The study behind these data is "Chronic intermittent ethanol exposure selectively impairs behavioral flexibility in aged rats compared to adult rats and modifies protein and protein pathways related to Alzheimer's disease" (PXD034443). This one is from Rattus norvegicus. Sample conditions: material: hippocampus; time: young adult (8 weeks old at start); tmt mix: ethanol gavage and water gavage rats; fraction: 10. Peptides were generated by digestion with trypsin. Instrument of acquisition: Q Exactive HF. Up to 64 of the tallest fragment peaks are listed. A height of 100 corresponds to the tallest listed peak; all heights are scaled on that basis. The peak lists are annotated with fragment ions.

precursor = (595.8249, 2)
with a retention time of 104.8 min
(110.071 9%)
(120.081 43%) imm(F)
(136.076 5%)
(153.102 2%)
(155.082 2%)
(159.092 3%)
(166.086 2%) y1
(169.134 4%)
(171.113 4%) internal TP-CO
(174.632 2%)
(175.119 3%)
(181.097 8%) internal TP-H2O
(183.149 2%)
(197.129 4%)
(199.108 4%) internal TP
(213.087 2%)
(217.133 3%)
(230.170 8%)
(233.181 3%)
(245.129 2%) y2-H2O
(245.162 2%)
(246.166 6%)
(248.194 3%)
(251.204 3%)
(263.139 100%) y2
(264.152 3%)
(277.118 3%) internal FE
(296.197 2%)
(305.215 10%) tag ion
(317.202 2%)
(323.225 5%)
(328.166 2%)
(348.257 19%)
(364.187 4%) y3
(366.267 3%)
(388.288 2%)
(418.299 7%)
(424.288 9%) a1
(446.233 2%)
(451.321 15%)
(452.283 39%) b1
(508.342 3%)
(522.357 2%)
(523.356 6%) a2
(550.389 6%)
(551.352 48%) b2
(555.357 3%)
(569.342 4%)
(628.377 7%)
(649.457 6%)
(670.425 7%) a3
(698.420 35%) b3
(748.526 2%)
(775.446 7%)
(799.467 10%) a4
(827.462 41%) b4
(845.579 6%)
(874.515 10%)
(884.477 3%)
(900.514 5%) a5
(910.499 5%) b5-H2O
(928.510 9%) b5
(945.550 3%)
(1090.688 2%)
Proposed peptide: [TMTpro]-FVFETPF, 98%
Chemical formula: C54[13C]7H84N8[15N]2O14; Theoretical neutral mass: 1189.6344 Da; Precursor error: +0.7 ppm; Intensity explained: 67%; Backbone bonds with an ion: 6 of 6; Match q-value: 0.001; Protein: Dedicator of cytokinesis 10 (Dock10, A0ABK0KZN9); Residues: 1992-1998; Organism: Rattus norvegicus; Neutral mass: 1189.635 Da